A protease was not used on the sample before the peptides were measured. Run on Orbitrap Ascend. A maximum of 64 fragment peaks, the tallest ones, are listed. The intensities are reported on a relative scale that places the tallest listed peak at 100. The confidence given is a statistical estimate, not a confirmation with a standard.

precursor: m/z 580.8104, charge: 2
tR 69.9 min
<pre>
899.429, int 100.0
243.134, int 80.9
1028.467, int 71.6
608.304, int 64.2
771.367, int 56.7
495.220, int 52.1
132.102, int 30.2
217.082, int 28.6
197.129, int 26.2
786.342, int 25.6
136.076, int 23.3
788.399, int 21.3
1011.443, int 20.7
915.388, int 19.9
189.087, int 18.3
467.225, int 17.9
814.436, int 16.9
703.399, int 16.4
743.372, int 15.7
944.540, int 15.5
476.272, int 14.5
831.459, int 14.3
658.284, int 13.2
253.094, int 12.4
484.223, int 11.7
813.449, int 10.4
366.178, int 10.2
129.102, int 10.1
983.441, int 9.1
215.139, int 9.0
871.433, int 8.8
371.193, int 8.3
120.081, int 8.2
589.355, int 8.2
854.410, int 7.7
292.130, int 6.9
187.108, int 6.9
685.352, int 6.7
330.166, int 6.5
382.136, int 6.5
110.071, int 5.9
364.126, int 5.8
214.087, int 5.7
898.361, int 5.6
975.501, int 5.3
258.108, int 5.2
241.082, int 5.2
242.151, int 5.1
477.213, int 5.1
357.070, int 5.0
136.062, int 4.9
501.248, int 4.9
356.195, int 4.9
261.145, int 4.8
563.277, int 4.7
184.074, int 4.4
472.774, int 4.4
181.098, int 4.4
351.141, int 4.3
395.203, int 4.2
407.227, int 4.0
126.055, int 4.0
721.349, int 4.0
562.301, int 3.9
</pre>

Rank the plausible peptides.
SEIQNIKSEL - 0.99

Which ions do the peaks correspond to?
243.134 = y(2)-H2O; 132.102 = y(1); 217.082 = b(2); 189.087 = a(2); 814.436 = y(7)-NH3; 703.399 = y(6); 944.540 = y(8); 476.272 = y(4); 831.459 = y(7); 813.449 = b(7); 371.193 = int(EIQ); 589.355 = y(5); 685.352 = b(6); 330.166 = b(3); 356.195 = int(IQN); 261.145 = y(2); 472.774 = y(8)^2+; 407.227 = b(7)^2+

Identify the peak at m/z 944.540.
Peak at m/z 944.540, assigned y(8): the last 8 residues (IQNIKSEL), charge 1+.

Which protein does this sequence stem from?
Small muscular protein (SMPX, Q9UHP9), residues 71 to 80.